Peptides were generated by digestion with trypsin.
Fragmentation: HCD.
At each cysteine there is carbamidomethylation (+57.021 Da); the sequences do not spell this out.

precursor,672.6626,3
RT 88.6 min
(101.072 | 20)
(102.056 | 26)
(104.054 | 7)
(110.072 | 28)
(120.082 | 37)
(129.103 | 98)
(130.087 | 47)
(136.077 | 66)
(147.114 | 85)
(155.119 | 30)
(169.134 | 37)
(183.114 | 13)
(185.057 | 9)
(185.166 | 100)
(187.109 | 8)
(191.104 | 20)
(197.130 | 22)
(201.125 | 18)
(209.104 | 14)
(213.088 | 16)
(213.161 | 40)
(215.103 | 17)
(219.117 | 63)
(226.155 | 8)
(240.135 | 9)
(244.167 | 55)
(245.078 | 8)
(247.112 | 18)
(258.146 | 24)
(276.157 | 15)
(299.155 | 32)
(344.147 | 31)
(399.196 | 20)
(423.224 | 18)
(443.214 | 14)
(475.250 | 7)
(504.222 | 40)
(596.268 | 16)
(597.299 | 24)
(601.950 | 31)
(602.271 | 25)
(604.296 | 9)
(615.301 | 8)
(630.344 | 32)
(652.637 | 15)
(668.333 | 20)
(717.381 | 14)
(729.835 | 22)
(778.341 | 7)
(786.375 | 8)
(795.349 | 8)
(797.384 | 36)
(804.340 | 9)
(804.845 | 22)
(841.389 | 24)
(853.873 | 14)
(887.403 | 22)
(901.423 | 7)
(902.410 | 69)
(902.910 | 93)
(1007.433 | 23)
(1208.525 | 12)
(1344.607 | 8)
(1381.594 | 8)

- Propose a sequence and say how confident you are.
  LVPVERN(deam)AEPDEQDFEK (firm)

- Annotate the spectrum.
  101.072	Q immonium
102.056	E immonium
120.082	F immonium
129.103	y1-H2O
130.087	y1-NH3
147.114	y1
185.166	a2
213.161	b2
258.146	y2-H2O
276.157	y2
423.224	y3
504.222	y8++
597.299	internal-PVERN(deam)
778.341	y6-NH3
795.349	y6
797.384	b14++
804.340	y13++
853.873	y14++
902.410	y15++
902.910	y15++ M+1
1007.433	y8

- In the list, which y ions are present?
  y1, y2, y3, y6, y8, y13, y14 and y15.